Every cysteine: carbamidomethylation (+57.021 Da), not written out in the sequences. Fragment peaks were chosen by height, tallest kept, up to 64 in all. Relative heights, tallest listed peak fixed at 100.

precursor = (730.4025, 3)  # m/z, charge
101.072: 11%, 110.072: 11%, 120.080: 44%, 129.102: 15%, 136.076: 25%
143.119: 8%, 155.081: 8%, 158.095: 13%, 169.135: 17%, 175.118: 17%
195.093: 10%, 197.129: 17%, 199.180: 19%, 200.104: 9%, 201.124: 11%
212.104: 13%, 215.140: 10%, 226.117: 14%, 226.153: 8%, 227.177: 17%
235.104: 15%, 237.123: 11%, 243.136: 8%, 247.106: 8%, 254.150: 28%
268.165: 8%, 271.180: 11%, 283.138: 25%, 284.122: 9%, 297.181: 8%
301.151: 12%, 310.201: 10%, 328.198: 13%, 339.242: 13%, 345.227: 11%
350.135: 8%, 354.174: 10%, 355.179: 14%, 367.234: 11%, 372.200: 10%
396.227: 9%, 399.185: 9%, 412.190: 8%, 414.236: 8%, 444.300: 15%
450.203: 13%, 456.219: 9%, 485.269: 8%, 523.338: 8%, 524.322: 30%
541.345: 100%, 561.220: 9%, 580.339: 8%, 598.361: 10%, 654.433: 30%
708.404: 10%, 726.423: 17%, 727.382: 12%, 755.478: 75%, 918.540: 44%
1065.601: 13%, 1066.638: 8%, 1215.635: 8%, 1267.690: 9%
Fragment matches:
175.118	y1 +R
345.227	y3 +GI
444.300	y4 +V
541.345	y5 +P
271.180	y5²⁺
654.433	y6 +L
755.478	y7 +T
918.540	y8 +Y
1065.601	y9 +F
1267.690	y11 +SD
227.177	b2 +LI
598.361	b6
726.423	b8 +AG
158.095	y1-NH3
328.198	y3-NH3
524.322	y5-NH3
580.339	b6-H2O
708.404	b8-H2O
199.180	a2
155.081	int(GP)
169.135	int(PV-CO)
197.129	int(PV)
200.104	int(AQ)
215.140	int(TL)
254.150	int(GPV)
301.151	int(AQT)
350.135	int(SDF)
367.234	int(LPVG)
412.190	int(FYT)
414.236	int(IAQT)
101.072	imm Q
120.080	imm F
136.076	imm Y
Best match: LIAQTAAGPVSDFYTLPVGIR (99%)
Mods: none
Elemental formula: C101H161N25O29
Explained intensity: 67%
Protein match: Beta-glucuronidase (GUSB, G1SL41)
Precursor neutral mass: 2188.186 Da
Order taken from the database: A3-A6, A7-G8, P9-V10, S11-D12, G19-I20

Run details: The biological material was derived from Oryctolagus cuniculus cuniculus. Experimental condition: strain: paternal line R; material: spermatozoa. The sample was digested using trypsin. These spectra were measured on TripleTOF 5600.